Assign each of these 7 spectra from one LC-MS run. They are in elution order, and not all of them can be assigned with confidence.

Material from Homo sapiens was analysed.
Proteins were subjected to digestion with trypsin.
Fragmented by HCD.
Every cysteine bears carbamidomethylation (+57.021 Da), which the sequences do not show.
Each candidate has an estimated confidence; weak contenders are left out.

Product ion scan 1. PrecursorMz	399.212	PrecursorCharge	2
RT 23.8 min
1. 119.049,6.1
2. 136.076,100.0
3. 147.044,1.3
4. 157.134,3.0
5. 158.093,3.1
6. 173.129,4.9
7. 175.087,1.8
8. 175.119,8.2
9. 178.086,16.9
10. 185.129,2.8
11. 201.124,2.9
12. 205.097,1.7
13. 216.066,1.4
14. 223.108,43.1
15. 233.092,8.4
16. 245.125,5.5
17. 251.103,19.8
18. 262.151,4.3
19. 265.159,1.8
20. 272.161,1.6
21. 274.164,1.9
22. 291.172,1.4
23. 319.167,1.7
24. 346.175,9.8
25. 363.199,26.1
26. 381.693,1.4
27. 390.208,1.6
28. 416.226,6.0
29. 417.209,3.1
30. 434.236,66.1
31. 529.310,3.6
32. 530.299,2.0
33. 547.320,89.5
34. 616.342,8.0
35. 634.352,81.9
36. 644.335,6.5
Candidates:
1. YSLATSR	0.99
Protein match: Intraflagellar transport protein 43 homolog (IFT43, Q96FT9)
Protein's organism: Homo sapiens
Peak labels: immonium Y = 136.076 | internal-LA-CO = 157.134 | y1-NH3 = 158.093 | internal-SL-CO = 173.129 | y1 = 175.119 | internal-LA = 185.129 | internal-SL = 201.124 | a2 = 223.108 | b2-H2O = 233.092 | y2-NH3 = 245.125 | b2 = 251.103 | y2 = 262.151 | y5-H2O^2+ = 265.159 | internal-SLA = 272.161 | y5^2+ = 274.164 | b3-H2O = 346.175 | y3 = 363.199 | precursor-H2O^2+ = 390.208 | y4-H2O = 416.226 | b4-H2O = 417.209 | y4 = 434.236 | y5-H2O = 529.310 | y5-NH3 = 530.299 | y5 = 547.320 | y6-H2O = 616.342 | y6 = 634.352

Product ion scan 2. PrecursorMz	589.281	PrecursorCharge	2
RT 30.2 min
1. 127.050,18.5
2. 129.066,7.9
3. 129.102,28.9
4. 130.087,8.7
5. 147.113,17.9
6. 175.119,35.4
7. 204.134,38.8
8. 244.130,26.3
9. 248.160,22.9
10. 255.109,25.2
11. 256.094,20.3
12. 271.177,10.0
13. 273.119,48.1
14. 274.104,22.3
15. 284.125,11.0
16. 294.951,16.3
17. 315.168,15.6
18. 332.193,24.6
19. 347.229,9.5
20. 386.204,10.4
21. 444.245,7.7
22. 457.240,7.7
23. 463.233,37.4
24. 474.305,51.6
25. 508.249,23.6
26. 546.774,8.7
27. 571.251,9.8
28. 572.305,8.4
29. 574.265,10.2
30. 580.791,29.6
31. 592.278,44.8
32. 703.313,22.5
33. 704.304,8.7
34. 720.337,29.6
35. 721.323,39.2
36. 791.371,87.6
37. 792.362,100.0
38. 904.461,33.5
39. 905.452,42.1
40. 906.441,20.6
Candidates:
1. GSQLAQ[Deamidated]EMQGK	0.95
Protein match: Fanconi anemia core complex-associated protein 24 (FAAP24, Q9BTP7)
Protein's organism: Homo sapiens
Peak labels: b2-H2O = 127.050 | y1-H2O = 129.102 | y1-NH3 = 130.087 | y1 = 147.113 | y2 = 204.134 | b3-H2O = 255.109 | b3-NH3 = 256.094 | b3 = 273.119 | y3-NH3 = 315.168 | y3 = 332.193 | b4 = 386.204 | b5 = 457.240 | y4 = 463.233 | y9-H2O^2+ = 508.249 | y5-H2O = 574.265 | y5 = 592.278 | y6-H2O = 703.313 | y6 = 721.323 | y7 = 792.362

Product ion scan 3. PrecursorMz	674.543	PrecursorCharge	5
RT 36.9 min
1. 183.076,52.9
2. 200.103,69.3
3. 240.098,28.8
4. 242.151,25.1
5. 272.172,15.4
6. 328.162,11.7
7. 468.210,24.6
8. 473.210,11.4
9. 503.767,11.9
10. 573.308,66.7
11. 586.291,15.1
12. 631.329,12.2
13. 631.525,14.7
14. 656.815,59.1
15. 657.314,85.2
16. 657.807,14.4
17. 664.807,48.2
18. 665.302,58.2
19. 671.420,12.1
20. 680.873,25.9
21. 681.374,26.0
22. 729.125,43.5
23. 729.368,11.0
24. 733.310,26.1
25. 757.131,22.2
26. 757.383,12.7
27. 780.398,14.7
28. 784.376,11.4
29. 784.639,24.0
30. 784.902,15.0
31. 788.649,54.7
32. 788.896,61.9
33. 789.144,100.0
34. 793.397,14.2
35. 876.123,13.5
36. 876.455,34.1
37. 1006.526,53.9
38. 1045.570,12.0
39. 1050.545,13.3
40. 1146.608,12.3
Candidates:
1. AQQESAQAENHLNGKNSSLTLTGETSSAKLPR at M+1	0.25
2. AQQESAQAENHLN[Deamidated]GKNSSLTLTGETSSAKLPR	0.20
3. none of these	0.55
Peak labels for the leading candidate: b2-NH3 = 183.076 | b2 = 200.103 | y2 = 272.172 | b3 = 328.162 | y6 = 671.420 | y13^2+ = 680.873 | y13^2+ iso1 = 681.374 | y10 = 1045.570 | y11 = 1146.608

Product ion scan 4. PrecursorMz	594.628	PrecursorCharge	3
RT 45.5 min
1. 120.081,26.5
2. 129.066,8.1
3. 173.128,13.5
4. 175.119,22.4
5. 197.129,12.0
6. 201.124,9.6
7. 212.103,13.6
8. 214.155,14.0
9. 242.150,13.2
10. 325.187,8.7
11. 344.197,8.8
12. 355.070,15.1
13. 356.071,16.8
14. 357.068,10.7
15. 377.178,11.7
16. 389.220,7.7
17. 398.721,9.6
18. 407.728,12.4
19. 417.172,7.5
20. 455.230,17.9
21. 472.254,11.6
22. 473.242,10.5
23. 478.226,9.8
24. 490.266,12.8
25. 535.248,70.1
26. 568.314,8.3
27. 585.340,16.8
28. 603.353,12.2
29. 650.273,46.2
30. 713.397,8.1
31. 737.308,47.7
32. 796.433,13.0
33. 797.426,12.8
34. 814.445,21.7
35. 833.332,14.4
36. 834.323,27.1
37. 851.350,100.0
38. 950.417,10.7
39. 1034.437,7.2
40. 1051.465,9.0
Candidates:
1. QLFTLQTVNSN[Deamidated]GTSDR	0.99
Protein match: Ubiquitin carboxyl-terminal hydrolase 11 (USP11, P51784)
Protein's organism: Homo sapiens
Peak labels: immonium F = 120.081 | internal-TV-CO = 173.128 | y1 = 175.119 | internal-TV = 201.124 | a2 = 214.155 | b2 = 242.150 | y3 = 377.178 | b3 = 389.220 | y8-H2O^2+ = 417.172 | b4-H2O = 472.254 | b4-NH3 = 473.242 | y4 = 478.226 | b4 = 490.266 | y5 = 535.248 | b5-H2O = 585.340 | b5 = 603.353 | y6 = 650.273 | b6-H2O = 713.397 | y7 = 737.308 | b7-H2O = 814.445 | y8-H2O = 833.332 | y8-NH3 = 834.323 | y8 = 851.350 | y9 = 950.417 | y10-NH3 = 1034.437 | y10 = 1051.465

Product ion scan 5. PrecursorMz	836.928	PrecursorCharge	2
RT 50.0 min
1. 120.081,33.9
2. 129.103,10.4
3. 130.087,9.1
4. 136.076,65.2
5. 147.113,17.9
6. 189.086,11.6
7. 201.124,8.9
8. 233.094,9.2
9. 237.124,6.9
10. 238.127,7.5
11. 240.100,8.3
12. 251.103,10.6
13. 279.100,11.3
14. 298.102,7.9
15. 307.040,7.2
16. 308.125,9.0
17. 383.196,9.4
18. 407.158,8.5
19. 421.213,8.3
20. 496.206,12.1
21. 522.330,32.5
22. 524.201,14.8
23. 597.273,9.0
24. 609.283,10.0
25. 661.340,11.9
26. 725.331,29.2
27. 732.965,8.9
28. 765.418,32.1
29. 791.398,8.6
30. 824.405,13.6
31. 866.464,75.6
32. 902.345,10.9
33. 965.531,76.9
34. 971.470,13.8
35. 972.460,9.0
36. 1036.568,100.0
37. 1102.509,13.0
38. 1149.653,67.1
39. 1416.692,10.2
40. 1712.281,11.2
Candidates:
1. TSGN[Deamidated]YLAVTGADYIVK	0.99
Protein match: WD repeat-containing protein 19 (WDR19, Q8NEZ3)
Protein's organism: Homo sapiens
Peak labels: y1-H2O = 129.103 | y1-NH3 = 130.087 | immonium Y = 136.076 | y1 = 147.113 | b2 = 189.086 | internal-VT = 201.124 | internal-N[Deamidated]Y-CO = 251.103 | internal-N[Deamidated]Y = 279.100 | internal-GADY = 407.158 | a5 = 496.206 | y4 = 522.330 | b5 = 524.201 | y7 = 765.418 | y8 = 866.464 | y9 = 965.531 | y10 = 1036.568 | y11 = 1149.653

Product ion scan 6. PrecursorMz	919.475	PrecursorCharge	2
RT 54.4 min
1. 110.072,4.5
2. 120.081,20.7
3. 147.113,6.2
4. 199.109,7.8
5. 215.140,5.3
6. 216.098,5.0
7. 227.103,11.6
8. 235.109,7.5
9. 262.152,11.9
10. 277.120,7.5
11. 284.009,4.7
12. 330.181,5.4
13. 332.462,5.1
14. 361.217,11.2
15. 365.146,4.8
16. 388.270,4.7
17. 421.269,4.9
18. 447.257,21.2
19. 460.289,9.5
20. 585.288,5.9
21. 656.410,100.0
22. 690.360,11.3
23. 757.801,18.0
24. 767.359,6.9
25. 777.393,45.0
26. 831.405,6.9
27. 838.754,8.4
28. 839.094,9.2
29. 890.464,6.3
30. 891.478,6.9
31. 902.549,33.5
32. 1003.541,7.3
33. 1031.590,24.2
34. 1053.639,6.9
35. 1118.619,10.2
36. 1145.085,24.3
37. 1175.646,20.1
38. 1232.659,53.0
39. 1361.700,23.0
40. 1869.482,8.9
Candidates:
1. LSFEQ[Deamidated]GGSEFVPVVVSR	0.98
Protein match: Intraflagellar transport protein 122 homolog (IFT122, Q9HBG6)
Protein's organism: Homo sapiens
Peak labels: immonium F = 120.081 | internal-SF = 235.109 | y2 = 262.152 | internal-FE = 277.120 | b3-H2O = 330.181 | y3 = 361.217 | y4 = 460.289 | y6 = 656.410 | y8 = 902.549 | y9 = 1031.590 | y10 = 1118.619 | y11 = 1175.646 | y12 = 1232.659 | y13 = 1361.700

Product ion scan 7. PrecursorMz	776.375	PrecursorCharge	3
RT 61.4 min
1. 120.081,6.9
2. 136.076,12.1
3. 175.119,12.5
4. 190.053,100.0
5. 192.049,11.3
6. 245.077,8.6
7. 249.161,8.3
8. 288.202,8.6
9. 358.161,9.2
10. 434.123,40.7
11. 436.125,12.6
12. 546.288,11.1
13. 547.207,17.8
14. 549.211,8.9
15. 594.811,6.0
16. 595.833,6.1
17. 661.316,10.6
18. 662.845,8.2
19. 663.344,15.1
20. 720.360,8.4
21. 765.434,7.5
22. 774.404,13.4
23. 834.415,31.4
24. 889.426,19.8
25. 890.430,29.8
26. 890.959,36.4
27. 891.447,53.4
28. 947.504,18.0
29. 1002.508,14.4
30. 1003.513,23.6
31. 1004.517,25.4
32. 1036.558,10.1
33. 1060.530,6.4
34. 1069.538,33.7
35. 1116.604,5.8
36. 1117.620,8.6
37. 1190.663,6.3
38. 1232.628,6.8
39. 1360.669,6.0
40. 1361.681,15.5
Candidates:
1. [Acetyl]-M[Oxidation]EDLLDLDEELRYSLATSR	0.90
Protein match: Intraflagellar transport protein 43 homolog (IFT43, Q96FT9)
Protein's organism: Homo sapiens
Peak labels: immonium Y = 136.076 | y1 = 175.119 | b1 = 190.053 | internal-ED = 245.077 | internal-EDL = 358.161 | b3 = 434.123 | b4 = 547.207 | y11^2+ = 662.845 | y12^2+ = 720.360 | y14^2+ = 834.415 | y15^2+ = 890.959 | y16^2+ = 947.504 | y18-H2O^2+ = 1060.530 | y18^2+ = 1069.538